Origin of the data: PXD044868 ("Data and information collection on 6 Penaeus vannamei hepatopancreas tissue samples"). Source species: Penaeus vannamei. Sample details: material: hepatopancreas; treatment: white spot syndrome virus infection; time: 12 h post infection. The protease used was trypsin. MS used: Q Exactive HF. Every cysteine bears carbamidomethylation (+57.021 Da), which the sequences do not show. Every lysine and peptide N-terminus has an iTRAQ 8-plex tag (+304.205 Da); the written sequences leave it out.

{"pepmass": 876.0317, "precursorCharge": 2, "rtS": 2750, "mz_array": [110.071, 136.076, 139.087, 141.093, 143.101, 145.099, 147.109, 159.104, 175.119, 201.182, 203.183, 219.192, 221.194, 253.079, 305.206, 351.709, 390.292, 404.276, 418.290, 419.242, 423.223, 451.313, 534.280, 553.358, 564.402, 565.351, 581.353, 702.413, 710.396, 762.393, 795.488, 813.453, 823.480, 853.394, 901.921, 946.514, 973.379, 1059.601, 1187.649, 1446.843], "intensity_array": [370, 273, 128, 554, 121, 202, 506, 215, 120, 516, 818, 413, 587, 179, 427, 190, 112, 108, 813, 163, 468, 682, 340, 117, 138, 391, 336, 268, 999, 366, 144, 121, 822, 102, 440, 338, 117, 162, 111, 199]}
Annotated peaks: y1 (451.313) | b4 (762.393) | b2 (534.280) | b6 (946.514) | b7 (1059.601) | y2 (564.402) | b8 (1187.649)
Interpretation: NDLDLAIQLK (0.99)
Chemical formula: C64[13C]14H135N19[15N]2O23 | Calculated monoisotopic mass: 1750.0450 Da | Precursor mass error: +2.2 ppm | Explained intensity: 16% | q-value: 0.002 | Residues whose order the peaks leave open: N1-D2, L3-D4, L5-A6